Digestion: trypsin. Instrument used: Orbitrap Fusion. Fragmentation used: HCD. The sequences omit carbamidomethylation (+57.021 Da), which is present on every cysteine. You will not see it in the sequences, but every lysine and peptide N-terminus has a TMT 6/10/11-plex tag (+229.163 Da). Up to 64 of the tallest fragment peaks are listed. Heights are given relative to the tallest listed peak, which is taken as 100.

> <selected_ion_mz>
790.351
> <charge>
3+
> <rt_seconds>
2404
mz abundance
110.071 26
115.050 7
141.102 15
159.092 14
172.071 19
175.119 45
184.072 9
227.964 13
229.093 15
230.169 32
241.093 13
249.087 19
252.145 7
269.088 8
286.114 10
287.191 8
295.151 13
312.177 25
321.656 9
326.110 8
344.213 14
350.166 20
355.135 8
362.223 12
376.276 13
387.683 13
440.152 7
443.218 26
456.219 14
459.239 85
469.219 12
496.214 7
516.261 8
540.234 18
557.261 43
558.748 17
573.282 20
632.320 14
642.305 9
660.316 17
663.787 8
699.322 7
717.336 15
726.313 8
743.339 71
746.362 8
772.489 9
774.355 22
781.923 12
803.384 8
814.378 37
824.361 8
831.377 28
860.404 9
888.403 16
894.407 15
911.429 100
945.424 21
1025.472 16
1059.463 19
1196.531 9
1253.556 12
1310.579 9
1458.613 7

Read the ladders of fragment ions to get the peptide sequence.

Precursor neutral mass is 2368.031 Da (m/z 790.351, charge state 3+).

y fragments, read from the C-terminus, starting with one water and one proton (19.018):
y1 175.119: +156.101 = R
y2 312.177: +137.058 = H
y3 443.218: +131.041 = M
y4 557.261: +114.043 = N
y5 743.339: +186.078 = W
y6 814.378: +71.039 = A
y7 911.429: +97.051 = P
y8 1025.472: +114.043 = N
y10 1196.531: +171.059 = possibly G + N (order not shown)
y11 1253.556: +57.025 = G
y12 1310.579: +57.023 = G
Gap from the last y ion to MH+: 1058.46 = an unresolved gap

Beginning at a proton (1.007), read the b ions from the N-terminus:
b1 287.191: +286.184 = G with the terminal +229.16
b2 344.213: +57.022 = G
b3 459.239: +115.026 = possibly D
b4 516.261: +57.022 = G
b5 573.282: +57.021 = G
b6 660.316: +87.034 = S
b7 717.336: +57.020 = G
b8 774.355: +57.019 = G
b9 831.377: +57.022 = G
b10 888.403: +57.026 = G
b11 945.424: +57.021 = G
b12 1059.463: +114.039 = N
b ion 1458.613: +399.150 = an unresolved gap

The steps fix GG[115.026 Da]GGSGGGGGNGG[171.059 Da]NPAWNMHR, where a mass stands for residues that they leave open.

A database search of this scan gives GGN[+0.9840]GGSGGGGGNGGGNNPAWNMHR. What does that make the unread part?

115.026 = N[+0.9840] (calculated 115.027)
171.059 = GN (calculated 171.064)
Its calculated mass is 2368.031 Da, and the precursor gives 2368.031.

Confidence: 0.99
Interpreted peaks: 110.071 is imm H, 115.050 is internal GG, 159.092 is imm W, 172.071 is internal GN, 175.119 is y(1), 229.093 is internal NN, 230.169 is tag ion, 286.114 is internal GNN, 287.191 is b(1), 295.151 is y(2)-NH3, 312.177 is y(2), 344.213 is b(2), 443.218 is y(3), 456.219 is y(7)++, 459.239 is b(3), 469.219 is internal NPAW, 516.261 is b(4), 540.234 is y(4)-NH3, 557.261 is y(4), 573.282 is b(5), 632.320 is a(6), 642.305 is b(6)-H2O, 660.316 is b(6), 699.322 is b(7)-H2O, 717.336 is b(7), 726.313 is y(5)-NH3, 743.339 is y(5), 746.362 is a(8), 774.355 is b(8), 803.384 is a(9), 814.378 is y(6), 831.377 is b(9), 860.404 is a(10), 888.403 is b(10), 894.407 is y(7)-NH3, 911.429 is y(7), 945.424 is b(11), 1025.472 is y(8), 1059.463 is b(12), 1196.531 is y(10), 1253.556 is y(11), 1310.579 is y(12), 1458.613 is b(17)